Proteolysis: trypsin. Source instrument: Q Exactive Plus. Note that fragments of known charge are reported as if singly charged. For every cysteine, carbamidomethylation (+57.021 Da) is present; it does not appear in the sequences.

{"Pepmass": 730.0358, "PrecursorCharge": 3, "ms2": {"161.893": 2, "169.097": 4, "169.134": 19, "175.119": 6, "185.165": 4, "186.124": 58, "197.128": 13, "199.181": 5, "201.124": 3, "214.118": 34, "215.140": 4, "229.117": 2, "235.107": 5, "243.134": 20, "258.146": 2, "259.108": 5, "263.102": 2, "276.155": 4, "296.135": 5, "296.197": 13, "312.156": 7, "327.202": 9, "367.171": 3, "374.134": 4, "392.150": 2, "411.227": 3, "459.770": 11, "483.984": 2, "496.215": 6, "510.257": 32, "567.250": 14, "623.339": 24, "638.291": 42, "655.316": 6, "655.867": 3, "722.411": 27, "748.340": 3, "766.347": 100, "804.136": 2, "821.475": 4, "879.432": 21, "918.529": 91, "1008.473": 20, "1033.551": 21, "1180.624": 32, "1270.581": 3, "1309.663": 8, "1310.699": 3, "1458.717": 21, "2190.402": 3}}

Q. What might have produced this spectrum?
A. TGHAEAAQIEFDPVVISFEK, probability 0.99

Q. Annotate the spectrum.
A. 276.16 -> y2+, 510.26 -> y4+, 623.34 -> y5+, 722.41 -> y6+, 821.48 -> y7+, 918.53 -> y8+, 459.77 -> y8++, 1033.55 -> y9+, 1180.62 -> y10+, 1309.66 -> y11+, 296.14 -> b3+, 367.17 -> b4+, 496.22 -> b5+, 567.25 -> b6+, 638.29 -> b7+, 766.35 -> b8+, 879.43 -> b9+, 1008.47 -> b10+, 1270.58 -> b12+, 258.15 -> y2-H2O+, 748.34 -> b8-H2O+, 169.13 -> int(PV-CO), 197.13 -> int(PV), 201.12 -> int(IS), 215.14 -> int(IE-CO), 235.11 -> int(SF), 243.13 -> int(IE), 263.10 -> int(FD), 296.20 -> int(PVV), 312.16 -> int(DPV), 411.23 -> int(DPVV)